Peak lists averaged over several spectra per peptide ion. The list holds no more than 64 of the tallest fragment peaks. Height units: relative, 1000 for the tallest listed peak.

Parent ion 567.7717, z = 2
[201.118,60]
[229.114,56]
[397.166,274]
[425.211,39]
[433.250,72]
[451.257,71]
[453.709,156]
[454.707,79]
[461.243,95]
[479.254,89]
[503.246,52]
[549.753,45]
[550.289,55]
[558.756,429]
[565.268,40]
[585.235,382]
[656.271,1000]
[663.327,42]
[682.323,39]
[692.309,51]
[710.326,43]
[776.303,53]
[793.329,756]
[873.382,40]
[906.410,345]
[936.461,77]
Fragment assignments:
656.27  y(5)
793.33  y(6)
558.76  p-H2O^2
585.24  y(4)
906.41  y(7)
397.17  y(6)^2
453.71  y(7)^2
461.24  b(4)-H2O
479.25  b(4)
451.26  a(4)
201.12  a(2)
229.11  b(2)
550.29  b(5)
776.30  y(6)-NH3
503.25  y(8)^2
692.31  b(6)-H2O
873.38  b(7)
425.21  y(3)
Top candidate: EVLHAC(cam)YSR
ID confidence: near certain
Alternatives: none close
Elemental formula: C48H75N15O15S; Theoretical neutral mass: 1133.5288 Da; Matched intensity: 90%

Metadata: The sample was obtained from Zea mays. Fragment ions were generated by CID.